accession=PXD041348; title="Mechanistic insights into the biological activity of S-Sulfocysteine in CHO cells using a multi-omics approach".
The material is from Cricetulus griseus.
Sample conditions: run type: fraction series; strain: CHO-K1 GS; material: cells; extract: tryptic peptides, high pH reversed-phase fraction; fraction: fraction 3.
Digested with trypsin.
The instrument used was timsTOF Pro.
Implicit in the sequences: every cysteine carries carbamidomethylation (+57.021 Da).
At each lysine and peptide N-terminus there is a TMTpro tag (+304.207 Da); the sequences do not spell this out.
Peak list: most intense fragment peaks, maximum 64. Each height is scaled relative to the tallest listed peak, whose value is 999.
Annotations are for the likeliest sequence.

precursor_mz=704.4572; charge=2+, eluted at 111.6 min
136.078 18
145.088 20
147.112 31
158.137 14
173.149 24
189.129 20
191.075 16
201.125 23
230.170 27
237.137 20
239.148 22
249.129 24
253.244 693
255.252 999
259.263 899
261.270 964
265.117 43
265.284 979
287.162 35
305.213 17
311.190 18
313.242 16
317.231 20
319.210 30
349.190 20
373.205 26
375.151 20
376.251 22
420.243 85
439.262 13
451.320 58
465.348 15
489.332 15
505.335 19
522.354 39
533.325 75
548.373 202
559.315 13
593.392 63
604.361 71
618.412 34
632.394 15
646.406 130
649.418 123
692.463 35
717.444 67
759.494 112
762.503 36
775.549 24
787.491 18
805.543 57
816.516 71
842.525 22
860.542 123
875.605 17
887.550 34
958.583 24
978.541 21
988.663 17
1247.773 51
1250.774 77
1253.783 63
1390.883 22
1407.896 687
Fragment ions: 305.213: intact tag, 420.243: b1, 451.320: y1, 505.335: a2, 533.325: b2, 548.373: y2, 618.412: a3, 632.394: y3-NH3, 646.406: b3, 649.418: y3, 759.494: b4, 762.503: y4, 842.525: b5-H2O, 860.542: b5, 988.663: y6
What it could be:
* DLLLTPK (0.80)
* DLILTPK (0.10)
The sequence fits with Ile and with Leu.
Probable second peptide in the scan: ALDLVAAK (2+, m/z 704.95): 489.332: b2, 522.354: y2, 593.392: y3, 604.361: b3, 692.463: y4, 717.444: b4, 805.543: y5, 816.516: b5, 887.550: b6, 958.583: b7